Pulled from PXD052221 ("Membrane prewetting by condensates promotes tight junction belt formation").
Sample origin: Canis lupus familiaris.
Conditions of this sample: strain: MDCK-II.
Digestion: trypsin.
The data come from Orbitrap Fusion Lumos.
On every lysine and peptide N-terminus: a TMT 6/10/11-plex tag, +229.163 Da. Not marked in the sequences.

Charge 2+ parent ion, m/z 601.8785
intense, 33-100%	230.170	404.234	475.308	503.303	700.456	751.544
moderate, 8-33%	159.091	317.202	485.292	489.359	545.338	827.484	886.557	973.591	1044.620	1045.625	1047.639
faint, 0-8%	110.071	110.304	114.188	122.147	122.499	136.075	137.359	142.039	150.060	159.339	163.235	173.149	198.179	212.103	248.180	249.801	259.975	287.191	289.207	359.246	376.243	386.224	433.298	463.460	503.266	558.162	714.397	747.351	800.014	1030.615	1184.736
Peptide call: SSVPNIK
Match confidence: probable
Not ruled out: -
Modified residues: only the fixed ones; Molecular formula: C48[13C]8H97N11[15N]2O15; Bonds covered: 5 of 6
Identified fragments:
489.359  y2
700.456  y4
886.557  y6
317.202  b1
404.234  b2
503.303  b3
714.397  b5
827.484  b6
359.246  y1-NH3
386.224  b2-H2O
485.292  b3-H2O
289.207  a1
376.243  a2
475.308  a3
212.103  int PN
230.170  tag ion